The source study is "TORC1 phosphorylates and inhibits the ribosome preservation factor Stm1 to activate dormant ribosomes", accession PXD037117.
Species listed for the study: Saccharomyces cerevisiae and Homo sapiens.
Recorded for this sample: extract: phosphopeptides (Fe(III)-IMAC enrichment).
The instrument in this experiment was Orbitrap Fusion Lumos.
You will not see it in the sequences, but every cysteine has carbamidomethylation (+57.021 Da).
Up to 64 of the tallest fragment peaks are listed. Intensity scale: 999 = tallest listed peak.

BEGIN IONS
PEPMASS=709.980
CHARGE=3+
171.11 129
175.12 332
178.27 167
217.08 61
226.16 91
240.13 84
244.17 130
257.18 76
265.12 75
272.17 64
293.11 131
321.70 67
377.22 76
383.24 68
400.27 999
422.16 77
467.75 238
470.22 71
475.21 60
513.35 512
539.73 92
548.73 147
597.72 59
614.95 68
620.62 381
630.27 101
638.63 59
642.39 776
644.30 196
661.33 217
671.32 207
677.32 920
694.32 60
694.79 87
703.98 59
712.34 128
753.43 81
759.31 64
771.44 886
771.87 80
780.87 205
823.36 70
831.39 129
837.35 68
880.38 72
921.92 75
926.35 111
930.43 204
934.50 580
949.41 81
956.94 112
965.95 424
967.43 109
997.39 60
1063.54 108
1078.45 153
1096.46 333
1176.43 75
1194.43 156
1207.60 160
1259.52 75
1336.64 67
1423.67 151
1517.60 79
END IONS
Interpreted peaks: 171.11 = b2, 175.12 = y1, 217.08 = int. SE, 226.16 = int. PK, 240.13 = b3-H3PO4, 257.18 = y4(2+), 265.12 = int. EY-CO, 293.11 = int. EY, 321.70 = y5(2+), 377.22 = y6-H2O(2+), 383.24 = y3-NH3, 400.27 = y3, 422.16 = int. EYE, 467.75 = y7(2+), 470.22 = b5-H3PO4, 513.35 = y4, 548.73 = b11-H3PO4(2+), 597.72 = b11(2+), 630.27 = b12-H3PO4(2+), 642.39 = y5, 677.32 = prec-H3PO4(3+), 694.32 = b7-H3PO4, 694.79 = b13-H3PO4(2+), 703.98 = prec-H2O(3+), 712.34 = y12(2+), 753.43 = y6-H2O, 759.31 = b14-H3PO4(2+), 771.44 = y6, 771.87 = y13-H2O(2+), 780.87 = y13(2+), 823.36 = b8-H3PO4, 831.39 = y14(2+), 880.38 = b9-H3PO4, 930.43 = y16-H3PO4(2+), 934.50 = y7, 965.95 = y17-H3PO4(2+), 1063.54 = y8, 1096.46 = b11-H3PO4, 1176.43 = b11-H2O, 1194.43 = b11, 1207.60 = y10, 1259.52 = b12-H3PO4, 1336.64 = y11, 1423.67 = y12, 1517.60 = b14-H3PO4
Peptide: VAS[+79.9663]ETHSEGSEYEELPKR
Chance of being right: 98%
PTMs: phosphorylation on S3
Calculated mass: 2126.9158 Da
Precursor neutral mass: 2126.918 Da
Residues the ladder does not order: V1-A2, S3-E4, G9-S10, P16-K17